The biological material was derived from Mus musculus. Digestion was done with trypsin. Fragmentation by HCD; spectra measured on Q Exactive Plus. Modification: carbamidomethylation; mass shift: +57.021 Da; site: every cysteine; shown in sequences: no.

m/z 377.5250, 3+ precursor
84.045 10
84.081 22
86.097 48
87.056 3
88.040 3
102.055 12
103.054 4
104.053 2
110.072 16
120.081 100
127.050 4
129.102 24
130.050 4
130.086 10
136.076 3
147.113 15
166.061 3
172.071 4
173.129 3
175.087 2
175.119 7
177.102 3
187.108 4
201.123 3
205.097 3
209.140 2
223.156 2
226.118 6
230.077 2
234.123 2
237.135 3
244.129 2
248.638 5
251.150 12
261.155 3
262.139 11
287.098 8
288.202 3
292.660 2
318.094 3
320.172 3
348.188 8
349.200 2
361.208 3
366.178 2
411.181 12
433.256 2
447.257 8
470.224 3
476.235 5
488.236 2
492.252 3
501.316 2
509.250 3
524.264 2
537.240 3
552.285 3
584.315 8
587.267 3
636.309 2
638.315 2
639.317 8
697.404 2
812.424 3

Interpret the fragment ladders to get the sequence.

In neutral form, the 3+ precursor at m/z 377.5250 has a mass of 1129.553 Da.

y ions, from the C-terminus, starting at water plus a proton (19.018):
y1 147.113: +128.095 = K
y2 261.155: +114.042 = N
y3 348.188: +87.033 = S
y4 447.257: +99.069 = V
y5 584.315: +137.058 = H
y6 697.404: +113.089 = L/I
y7 812.424: +115.020 = D
End of the y ladder to MH+: 318.14 = residues not identified by this step

Together the steps give <318.14>DLHVSNK, with each open stretch written as its mass. I and L are not distinguished.

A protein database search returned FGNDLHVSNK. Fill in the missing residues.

318.14 Da is FGN, whose residues add up to 318.133.
Whole peptide: calculated 1129.552 Da, measured 1129.553.

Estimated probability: 99%
Annotation: F immonium = 120.081 | L/I immonium = 86.097 | y1-18 = 129.102 | K-17 immonium = 84.081 | H immonium = 110.072 | y1 = 147.113 | internal-LH = 251.150 | y1-17 = 130.086 | y4 = 447.257 | internal-GND = 287.098 | y3 = 348.188 | y5 = 584.315 | internal-GN = 172.071 | internal-VS = 187.108 | y9(2+) = 492.252 | N immonium = 87.056 | a2 = 177.102 | y2 = 261.155 | internal-HV = 237.135 | y7 = 812.424 | D immonium = 88.040 | b2 = 205.097 | y5(2+) = 292.660 | internal-ND = 230.077 | y2-17 = 244.129 | y6(2+) = 349.200 | internal-DLH = 366.178 | y6 = 697.404 | internal-LH-28 = 223.156 | internal-HV-28 = 209.140